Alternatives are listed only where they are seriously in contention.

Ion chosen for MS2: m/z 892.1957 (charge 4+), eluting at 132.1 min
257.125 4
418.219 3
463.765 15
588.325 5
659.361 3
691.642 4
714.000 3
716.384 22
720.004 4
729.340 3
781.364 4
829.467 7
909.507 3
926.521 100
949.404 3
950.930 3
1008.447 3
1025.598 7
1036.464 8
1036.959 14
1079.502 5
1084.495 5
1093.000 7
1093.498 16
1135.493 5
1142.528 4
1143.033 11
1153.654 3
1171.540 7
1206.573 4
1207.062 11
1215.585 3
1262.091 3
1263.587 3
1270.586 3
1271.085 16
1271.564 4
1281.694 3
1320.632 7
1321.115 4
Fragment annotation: 257.125 is internal-GAQ; 418.219 is y3; 463.765 is y9^2+; 588.325 is y5; 659.361 is y6; 716.384 is y7; 729.340 is b21^3+; 781.364 is b23^3+; 829.467 is y8; 926.521 is y9; 1025.598 is y10; 1084.495 is b21-H2O^2+; 1093.498 is b21^2+; 1143.033 is b22^2+; 1153.654 is y11; 1171.540 is b23^2+; 1207.062 is b24^2+; 1215.585 is b12-CH4SO; 1262.091 is b25-H2O^2+; 1271.085 is b25^2+; 1281.694 is y13; 1320.632 is b26^2+
Peptide: GKGGSMHM(ox)YSVKNNFFGGNGVVGAQVPIGAGLGWR
Probability: 20%
Alternative assignments: GKGGSM(ox)HMYSVKNNFFGGNGVVGAQVPIGAGLGWR (20%); another sequence or form (60%)

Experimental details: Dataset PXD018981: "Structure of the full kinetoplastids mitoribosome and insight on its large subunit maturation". The study's record names Leishmania tarentolae and Trypanosoma cruzi cruzi. The peptides result from digestion with trypsin. The instrument was Q Exactive.